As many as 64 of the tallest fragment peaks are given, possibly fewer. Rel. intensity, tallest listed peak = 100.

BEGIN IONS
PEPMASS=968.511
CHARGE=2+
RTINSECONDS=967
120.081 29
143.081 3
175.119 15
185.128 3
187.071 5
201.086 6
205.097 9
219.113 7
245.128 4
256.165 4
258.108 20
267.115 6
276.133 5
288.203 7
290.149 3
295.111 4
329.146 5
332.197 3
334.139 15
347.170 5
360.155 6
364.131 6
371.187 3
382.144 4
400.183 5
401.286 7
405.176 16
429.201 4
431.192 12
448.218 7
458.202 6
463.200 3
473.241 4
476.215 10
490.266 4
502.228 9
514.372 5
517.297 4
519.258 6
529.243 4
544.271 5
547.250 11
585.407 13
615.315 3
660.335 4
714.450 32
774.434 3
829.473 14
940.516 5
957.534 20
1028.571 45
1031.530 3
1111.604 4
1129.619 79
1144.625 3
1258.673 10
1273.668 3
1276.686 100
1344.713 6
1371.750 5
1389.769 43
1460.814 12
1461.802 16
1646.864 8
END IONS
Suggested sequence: AAFGEALFTAQDEALLLR - 0.99
Chemical formula: C88H138N22O27
Share of listed intensity explained: 82%
Bond coverage: 16 of 17
Observed mass: 1935.007 Da
Fragment ions:
175.119	y1 +R
288.203	y2 +L
401.286	y3 +L
514.372	y4 +L
585.407	y5 +A
714.450	y6 +E
829.473	y7 +D
957.534	y8 +Q
1028.571	y9 +A
1129.619	y10 +T
1276.686	y11 +F
1389.769	y12 +L
1460.814	y13 +A
1646.864	y15 +GE
143.081	b2 +AA
290.149	b3 +F
347.170	b4 +G
476.215	b5 +E
547.250	b6 +A
660.335	b7 +L
940.516	y8-NH3
1111.604	y10-H2O
1258.673	y11-H2O
1371.750	y12-H2O
458.202	b5-H2O
529.243	b6-H2O
448.218	a5
519.258	a6
185.128	internal AL
187.071	internal GE
201.086	internal EA
205.097	internal FG
219.113	internal AF
258.108	internal GEA
276.133	internal AFG
332.197	internal ALF
334.139	internal FGE
405.176	internal AFGE
120.081	immonium F

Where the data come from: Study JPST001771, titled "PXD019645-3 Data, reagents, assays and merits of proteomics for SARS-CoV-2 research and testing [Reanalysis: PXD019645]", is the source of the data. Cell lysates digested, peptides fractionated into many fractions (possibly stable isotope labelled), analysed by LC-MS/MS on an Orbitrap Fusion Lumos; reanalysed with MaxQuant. The protein sample was treated with trypsin for digestion. Mass spectrometer used: Orbitrap Fusion Lumos.